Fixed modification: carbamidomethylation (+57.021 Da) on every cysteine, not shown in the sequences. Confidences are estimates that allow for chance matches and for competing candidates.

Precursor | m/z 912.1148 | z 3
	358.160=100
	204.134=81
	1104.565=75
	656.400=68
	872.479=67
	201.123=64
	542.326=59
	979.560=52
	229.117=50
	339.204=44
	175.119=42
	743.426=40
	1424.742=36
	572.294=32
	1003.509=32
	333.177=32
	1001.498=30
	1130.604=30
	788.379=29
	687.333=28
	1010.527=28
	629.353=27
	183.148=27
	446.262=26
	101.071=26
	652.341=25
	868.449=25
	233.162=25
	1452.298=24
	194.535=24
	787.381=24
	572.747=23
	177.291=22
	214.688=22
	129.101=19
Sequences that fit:
1. DLELTM[+15.9949]ETIETPLQTMESPILEGK (0.90)
Modified residues: oxidation on M6 | Calculated monoisotopic mass: 2733.3340 Da | Precursor error: -4.2 ppm | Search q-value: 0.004 | Neutral mass: 2733.323 Da | Stretches of unproven order: D1-L2, L4-T5, M6-Q14, P19-I20, G23-K24
Peaks accounted for:
* 204.134 = y2
* 333.177 = y3
* 446.262 = y4
* 656.400 = y6
* 743.426 = y7
* 872.479 = y8
* 1003.509 = y9
* 1104.565 = y10
* 229.117 = b2
* 358.160 = b3
* 572.294 = b5
* 129.101 = y1-H2O
* 542.326 = y5-NH3
* 1424.742 = y13-H2O
* 201.123 = a2
* 339.204 = int(PLQ)
* 101.071 = Imm-Q

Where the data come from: For digestion, trypsin was used. For these measurements the instrument was Orbitrap Exploris 480 and fragmentation was done by HCD.